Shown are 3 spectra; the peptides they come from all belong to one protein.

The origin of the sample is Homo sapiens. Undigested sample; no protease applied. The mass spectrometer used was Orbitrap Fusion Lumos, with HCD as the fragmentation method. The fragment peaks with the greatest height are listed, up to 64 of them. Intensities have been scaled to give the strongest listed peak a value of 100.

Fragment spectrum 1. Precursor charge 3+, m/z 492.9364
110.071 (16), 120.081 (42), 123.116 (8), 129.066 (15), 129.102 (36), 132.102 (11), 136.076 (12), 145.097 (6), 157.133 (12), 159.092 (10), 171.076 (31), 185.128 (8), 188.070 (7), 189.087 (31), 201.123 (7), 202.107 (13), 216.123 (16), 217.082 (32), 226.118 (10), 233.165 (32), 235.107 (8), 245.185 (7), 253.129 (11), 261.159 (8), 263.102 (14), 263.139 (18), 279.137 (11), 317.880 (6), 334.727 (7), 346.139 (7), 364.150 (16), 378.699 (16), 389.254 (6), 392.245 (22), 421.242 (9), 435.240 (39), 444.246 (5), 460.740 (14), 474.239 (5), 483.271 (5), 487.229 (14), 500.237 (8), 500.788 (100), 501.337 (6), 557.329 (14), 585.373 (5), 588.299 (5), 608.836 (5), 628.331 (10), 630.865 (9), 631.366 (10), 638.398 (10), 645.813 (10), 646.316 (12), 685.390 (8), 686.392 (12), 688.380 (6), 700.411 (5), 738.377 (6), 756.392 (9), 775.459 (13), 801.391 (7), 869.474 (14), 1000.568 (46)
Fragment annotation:
ion	m/z
y8^2	500.788
y8	1000.568
imm F	120.081
b2	217.082
a2	189.087
b3	364.150
imm H	110.071
y9^2	557.329
y6	775.459
y1	132.102
y10^2 13C	631.366
y5	638.398
PQHHK internal	628.331
PQHHKQ internal	756.392
y10^2	630.865
PQHH internal	500.237
y2	245.185
b3-H2O	346.139
y11^2	688.380
y4	501.337
Assignment: TDFIPQHHKQLL - confident

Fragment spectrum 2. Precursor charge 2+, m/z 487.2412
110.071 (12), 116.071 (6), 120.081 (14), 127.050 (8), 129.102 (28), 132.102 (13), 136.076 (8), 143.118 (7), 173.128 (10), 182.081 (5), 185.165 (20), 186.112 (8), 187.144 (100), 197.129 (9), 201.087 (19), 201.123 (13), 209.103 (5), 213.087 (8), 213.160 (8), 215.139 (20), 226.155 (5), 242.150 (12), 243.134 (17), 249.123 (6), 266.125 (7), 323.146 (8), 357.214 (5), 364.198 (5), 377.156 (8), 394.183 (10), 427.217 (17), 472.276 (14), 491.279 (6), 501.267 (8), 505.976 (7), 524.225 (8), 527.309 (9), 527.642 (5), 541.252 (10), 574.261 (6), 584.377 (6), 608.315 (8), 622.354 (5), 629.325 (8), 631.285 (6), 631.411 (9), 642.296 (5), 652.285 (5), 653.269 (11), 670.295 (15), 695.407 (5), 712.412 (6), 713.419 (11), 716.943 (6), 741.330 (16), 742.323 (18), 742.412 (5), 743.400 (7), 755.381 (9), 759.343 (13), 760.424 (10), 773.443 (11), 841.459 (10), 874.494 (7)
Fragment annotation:
ion	m/z
a2	187.144
b2	215.139
y2-H2O	201.087
y7-NH3	742.323
y7-H2O	741.330
imm F	120.081
y7	759.343
imm H	110.071
QGHA internal	394.183
b2-H2O	197.129
b7	755.381
QGH internal	323.146
b6	608.315
GHA internal	266.125
y6	631.285
y5	574.261
Assignment: TLQGHAFEA - confident

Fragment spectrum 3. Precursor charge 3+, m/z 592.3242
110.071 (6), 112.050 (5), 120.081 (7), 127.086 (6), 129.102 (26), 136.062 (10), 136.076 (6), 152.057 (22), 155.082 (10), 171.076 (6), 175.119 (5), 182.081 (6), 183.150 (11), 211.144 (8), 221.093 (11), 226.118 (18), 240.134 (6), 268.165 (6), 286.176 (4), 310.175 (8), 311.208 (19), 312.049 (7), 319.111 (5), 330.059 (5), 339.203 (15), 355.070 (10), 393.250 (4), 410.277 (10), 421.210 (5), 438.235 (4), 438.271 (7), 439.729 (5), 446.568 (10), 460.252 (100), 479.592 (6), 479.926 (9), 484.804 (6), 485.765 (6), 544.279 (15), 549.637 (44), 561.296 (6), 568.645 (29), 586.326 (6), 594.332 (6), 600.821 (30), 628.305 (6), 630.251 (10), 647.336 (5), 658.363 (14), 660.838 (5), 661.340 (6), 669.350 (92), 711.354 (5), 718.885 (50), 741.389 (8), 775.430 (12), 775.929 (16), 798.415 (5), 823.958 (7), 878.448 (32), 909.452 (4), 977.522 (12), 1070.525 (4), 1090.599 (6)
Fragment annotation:
ion	m/z
y4	460.252
y12^2	669.350
y13^2	718.885
y15^3	549.637
y11^2	600.821
y16^3	568.645
a4	311.208
b3	226.118
y14^2 13C	775.929
y10^2	544.279
b4	339.203
b13^2	658.363
y14^2	775.430
PL-CO internal	183.150
GP internal	155.082
a5	410.277
PL internal	211.144
b5	438.271
y15^2	823.958
precursor-H2O^3	586.326
GPL internal	268.165
y6-H2O	628.305
imm H	110.071
GP-CO internal	127.086
y12-NH3^2 13C	661.340
y12-NH3^2	660.838
y1	175.119
y10-NH3	1070.525
Assignment: AGPLVHLSTPRADPSTR - confident

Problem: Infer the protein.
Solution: Methylcrotonoyl-CoA carboxylase subunit alpha, mitochondrial (MCCC1, Q96RQ3).

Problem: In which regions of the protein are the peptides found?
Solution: TLQGHAFEA (376-384), AGPLVHLSTPRADPSTR (399-415), TDFIPQHHKQLL (486-497).

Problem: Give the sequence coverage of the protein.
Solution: 38/725 residues (5%).